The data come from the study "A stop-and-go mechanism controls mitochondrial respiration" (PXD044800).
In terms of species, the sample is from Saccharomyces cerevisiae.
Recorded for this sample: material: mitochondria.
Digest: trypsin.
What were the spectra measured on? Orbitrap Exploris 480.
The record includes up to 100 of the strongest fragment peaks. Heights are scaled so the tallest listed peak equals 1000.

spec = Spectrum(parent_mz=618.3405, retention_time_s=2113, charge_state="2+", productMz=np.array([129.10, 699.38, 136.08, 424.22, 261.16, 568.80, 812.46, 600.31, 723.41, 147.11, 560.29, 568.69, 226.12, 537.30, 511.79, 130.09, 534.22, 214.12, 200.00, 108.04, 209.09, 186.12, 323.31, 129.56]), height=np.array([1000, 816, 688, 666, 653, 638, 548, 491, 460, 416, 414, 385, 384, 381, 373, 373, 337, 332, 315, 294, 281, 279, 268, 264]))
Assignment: VNNK[Carbamidomethyl]SVIYNK
Probability correct: 0.75
Marked peaks: y1 147.11 | y2 261.16 | y3 424.22 | y4 537.30 | y6 723.41 | y8 2+ 511.79 | y9 2+ 568.80 | b2 214.12 | b5 600.31 | b6 699.38 | b7 812.46 | y1-H2O 129.10 | y1-NH3 130.09 | y9-NH3 2+ 560.29 | a2 186.12 | Y immonium 136.08